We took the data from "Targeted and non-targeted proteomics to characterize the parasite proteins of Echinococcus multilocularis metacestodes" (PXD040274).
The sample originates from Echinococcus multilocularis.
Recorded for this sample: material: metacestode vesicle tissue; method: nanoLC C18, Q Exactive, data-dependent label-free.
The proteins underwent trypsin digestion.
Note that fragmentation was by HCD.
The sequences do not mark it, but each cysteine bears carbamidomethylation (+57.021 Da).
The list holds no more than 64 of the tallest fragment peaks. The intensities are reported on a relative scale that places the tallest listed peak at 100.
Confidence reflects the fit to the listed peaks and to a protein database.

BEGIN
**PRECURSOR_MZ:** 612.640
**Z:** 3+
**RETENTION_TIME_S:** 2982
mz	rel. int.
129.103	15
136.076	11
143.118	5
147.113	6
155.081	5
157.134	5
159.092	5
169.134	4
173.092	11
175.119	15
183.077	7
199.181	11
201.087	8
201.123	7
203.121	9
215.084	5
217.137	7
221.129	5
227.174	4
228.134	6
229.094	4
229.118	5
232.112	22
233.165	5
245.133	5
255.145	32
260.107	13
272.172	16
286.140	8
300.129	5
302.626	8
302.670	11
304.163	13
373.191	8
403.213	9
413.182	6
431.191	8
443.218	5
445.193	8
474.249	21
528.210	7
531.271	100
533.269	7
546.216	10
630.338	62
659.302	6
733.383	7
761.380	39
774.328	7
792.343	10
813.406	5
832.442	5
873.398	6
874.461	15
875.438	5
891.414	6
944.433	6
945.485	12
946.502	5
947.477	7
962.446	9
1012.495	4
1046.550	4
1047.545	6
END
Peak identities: y(1) at 175.119 | y(2) at 272.172 | y(3) at 403.213 | y(4) at 474.249 | y(5) at 531.271 | y(6) at 630.338 | y(7) at 761.380 | y(8) at 874.461 | b(2) at 201.087 | b(7) at 792.343 | b(8) at 891.414 | b(9) at 962.446 | y(2)-NH3 at 255.145 | y(4)-NH3++ at 229.118 | b(2)-H2O at 183.077 | b(4)-H2O at 431.191 | b(5)-H2O at 546.216 | b(6)-H2O at 659.302 | b(7)-H2O at 774.328 | b(8)-H2O at 873.398 | b(9)-H2O at 944.433 | a(2) at 173.092 | int. LM-CO at 217.137 | int. VGA at 228.134 | int. LM at 245.133 | int. GAM at 260.107 | int. DVA at 286.140 | int. TDID at 445.193
Match: EAFTDIDVALMVGAMPR
Certainty: 0.99
Could also be: none
Backbone bonds with an ion: 11 of 16; Protein match: Malate dehydrogenase, cytoplasmic (EmuJ_000417100, A0A068Y451); Neutral mass: 1834.898 Da